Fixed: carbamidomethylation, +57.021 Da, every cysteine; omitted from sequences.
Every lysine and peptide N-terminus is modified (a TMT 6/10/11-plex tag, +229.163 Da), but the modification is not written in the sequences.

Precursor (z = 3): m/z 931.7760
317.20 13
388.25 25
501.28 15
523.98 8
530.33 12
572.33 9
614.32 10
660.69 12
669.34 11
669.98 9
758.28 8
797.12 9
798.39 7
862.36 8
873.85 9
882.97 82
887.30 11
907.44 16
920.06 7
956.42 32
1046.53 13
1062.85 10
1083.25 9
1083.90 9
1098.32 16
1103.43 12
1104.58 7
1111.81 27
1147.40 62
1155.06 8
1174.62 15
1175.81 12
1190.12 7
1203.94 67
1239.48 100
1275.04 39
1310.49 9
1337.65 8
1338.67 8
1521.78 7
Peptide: LSAITM(ox)ALQYGS(ph)ESEEDAALAAAR, fairly confident or LSAITM(ox)ALQYGSES(ph)EEDAALAAAR, doubtful
The fragments leave the site open.
PTMs: oxidation on M6 and phosphorylation on S12
Precursor error: -2.9 ppm
Explained intensity: 73%
Bonds covered: 13 of 23
Protein: Protein polybromo-1 (PBRM1, Q86U86)
Annotation, assuming the first:
* 317.20 = y_3
* 388.25 = y_4
* 501.28 = y_5 or b_3
* 523.98 = b_8(2+)
* 572.33 = y_6
* 614.32 = b_4
* 669.34 = b_10(2+)
* 758.28 = y_8
* 797.12 = b_13-98(2+)
* 862.36 = b_6
* 887.30 = y_9
* 1046.53 = b_8
* 1062.85 = b_18-98(2+)
* 1098.32 = b_19-98(2+) or y_21-98(2+)
* 1103.43 = y_11
* 1104.58 = y_11+i
* 1111.81 = b_18(2+)
* 1147.40 = y_21(2+) or b_19(2+)
* 1155.06 = b_20-98(2+)
* 1174.62 = b_9
* 1175.81 = b_9+i
* 1190.12 = b_21-98(2+)
* 1203.94 = b_20(2+)
* 1239.48 = b_21(2+)
* 1275.04 = b_22(2+)
* 1310.49 = b_23(2+)
* 1337.65 = b_10
* 1338.67 = b_10+i
* 1521.78 = y_15-98

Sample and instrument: Derived from Homo sapiens. Sample conditions: strain: HEK293T; material: cells; extract: phosphopeptide enrichment (Fe-NTA); fraction: 6. For digestion, trypsin was used. Measured on Orbitrap Fusion Lumos (CID). MS2 resolution: low (0.5 m/z tolerance).